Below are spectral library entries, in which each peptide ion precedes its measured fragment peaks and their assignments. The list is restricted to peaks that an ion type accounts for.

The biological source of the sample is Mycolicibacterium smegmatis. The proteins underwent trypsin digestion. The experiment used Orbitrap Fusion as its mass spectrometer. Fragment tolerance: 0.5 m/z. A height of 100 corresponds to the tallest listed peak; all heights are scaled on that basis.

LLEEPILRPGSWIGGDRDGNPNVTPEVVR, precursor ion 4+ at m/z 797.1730
175.12 7 y1+
199.22 27 a2+
227.14 15 b2+
373.23 3 y3+
531.39 3 b9++
603.34 2 b11++
700.44 4 y6+
841.56 6 y16++
901.52 100 y25+++
944.50 25 y26+++
987.56 65 y27+++
1111.74 5 y21++
1181.72 3 y11+
How sure: 99%